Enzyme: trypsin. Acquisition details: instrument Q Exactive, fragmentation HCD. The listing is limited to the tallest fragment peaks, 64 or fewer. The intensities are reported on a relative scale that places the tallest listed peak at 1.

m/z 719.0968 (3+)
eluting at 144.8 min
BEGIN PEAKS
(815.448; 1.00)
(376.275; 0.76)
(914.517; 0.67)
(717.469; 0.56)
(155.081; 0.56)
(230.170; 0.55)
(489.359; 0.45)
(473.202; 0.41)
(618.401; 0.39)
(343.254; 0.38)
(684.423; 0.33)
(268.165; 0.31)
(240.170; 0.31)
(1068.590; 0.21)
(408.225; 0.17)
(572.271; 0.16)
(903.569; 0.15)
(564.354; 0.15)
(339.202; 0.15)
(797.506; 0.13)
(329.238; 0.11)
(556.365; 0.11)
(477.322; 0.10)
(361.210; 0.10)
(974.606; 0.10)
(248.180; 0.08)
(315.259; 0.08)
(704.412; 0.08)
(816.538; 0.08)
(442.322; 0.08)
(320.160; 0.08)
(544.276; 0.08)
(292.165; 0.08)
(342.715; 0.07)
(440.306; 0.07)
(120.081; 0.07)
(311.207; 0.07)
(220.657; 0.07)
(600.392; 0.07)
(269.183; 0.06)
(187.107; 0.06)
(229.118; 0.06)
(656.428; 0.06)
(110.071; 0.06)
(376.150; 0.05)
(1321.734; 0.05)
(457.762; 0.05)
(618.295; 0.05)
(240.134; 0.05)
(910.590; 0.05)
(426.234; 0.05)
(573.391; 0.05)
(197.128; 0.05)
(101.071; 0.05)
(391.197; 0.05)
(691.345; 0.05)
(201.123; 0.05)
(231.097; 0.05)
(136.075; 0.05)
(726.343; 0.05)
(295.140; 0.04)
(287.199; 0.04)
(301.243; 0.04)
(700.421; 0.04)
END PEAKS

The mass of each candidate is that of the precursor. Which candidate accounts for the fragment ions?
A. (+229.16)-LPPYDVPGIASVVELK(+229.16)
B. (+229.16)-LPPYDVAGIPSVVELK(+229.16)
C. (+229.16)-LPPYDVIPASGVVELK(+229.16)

A
b and y ion matches: 13 for A, 11 for B and 10 for C.

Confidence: almost certain, 99%
Peak assignments:
- immonium Y, 136.075
- internal PG, 155.081
- internal SV, 187.107
- internal VP, 197.128
- internal VE-CO, 201.123
- internal VE, 229.118
- tag ion, 230.170
- internal PGI, 268.165
- a1, 315.259
- internal PGIA, 339.202
- b1, 343.254
- internal PYD, 376.150
- y1, 376.275
- internal PGIAS, 426.234
- b2, 440.306
- internal PPYD, 473.202
- y2, 489.359
- internal PPYDV, 572.271
- y3-H2O, 600.392
- y3, 618.401
- b4, 700.421
- y4, 717.469
- b5, 815.448
- y5, 816.538
- y6, 903.569
- b6, 914.517
- y7, 974.606
- b8, 1068.590
- b11-H2O, 1321.734
Probably co-isolated: (+229.16)-VINQILTEMDGM(+15.99)STK(+229.16), 3+, precursor 718.72. Ions: b2 442.322, y2 477.322, b3 556.365, y3 564.354, b4 684.423, b5 797.506, b6 910.590